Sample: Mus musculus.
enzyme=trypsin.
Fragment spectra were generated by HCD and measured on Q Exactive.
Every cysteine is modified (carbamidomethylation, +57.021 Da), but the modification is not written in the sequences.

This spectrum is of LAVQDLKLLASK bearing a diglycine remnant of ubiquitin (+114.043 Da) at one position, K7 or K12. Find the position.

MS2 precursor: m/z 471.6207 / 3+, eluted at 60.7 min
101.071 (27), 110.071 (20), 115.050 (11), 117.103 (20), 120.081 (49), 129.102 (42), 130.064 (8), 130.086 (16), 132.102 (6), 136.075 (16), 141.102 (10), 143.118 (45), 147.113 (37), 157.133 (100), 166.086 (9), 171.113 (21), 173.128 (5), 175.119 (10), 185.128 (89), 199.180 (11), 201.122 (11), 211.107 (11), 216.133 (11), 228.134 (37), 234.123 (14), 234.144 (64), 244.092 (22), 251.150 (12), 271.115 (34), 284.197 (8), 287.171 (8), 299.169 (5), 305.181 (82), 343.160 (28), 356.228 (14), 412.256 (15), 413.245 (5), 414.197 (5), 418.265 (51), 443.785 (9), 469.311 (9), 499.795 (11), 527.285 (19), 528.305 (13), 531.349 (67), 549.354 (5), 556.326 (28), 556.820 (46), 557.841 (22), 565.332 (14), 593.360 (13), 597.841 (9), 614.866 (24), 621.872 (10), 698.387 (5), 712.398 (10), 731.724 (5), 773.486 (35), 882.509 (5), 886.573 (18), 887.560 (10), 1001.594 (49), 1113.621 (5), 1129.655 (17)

K7 carries the modification: LAVQDLK[GG]LLASK. The fragment evidence, y(2) at 234.144, y(3) at 305.181 and y(5) at 531.349, agrees with K7 but not with K12.

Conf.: 99%
Assigned peaks:
101.071  imm. Q
129.102  y(1)-H2O
130.086  y(1)-NH3
143.118  AV-CO internal
147.113  y(1)
157.133  a(2)
171.113  AV internal
185.128  b(2)
201.122  y(4)-NH3(2+)
216.133  y(2)-H2O
228.134  VQ internal
234.144  y(2)
244.092  QD internal
284.197  b(3)
287.171  y(3)-H2O
299.169  AVQ internal
305.181  y(3)
343.160  VQD internal
356.228  LK[GG] internal
412.256  b(4)
414.197  AVQD internal
418.265  y(4)
443.785  y(7)(2+)
469.311  LK[GG]L internal
527.285  b(5)
531.349  y(5)
556.326  y(9)-H2O(2+)
556.820  y(9)-NH3(2+)
565.332  y(9)(2+)
614.866  y(10)(2+)
773.486  y(6)
882.509  b(7)
886.573  y(7)
1001.594  y(8)
1129.655  y(9)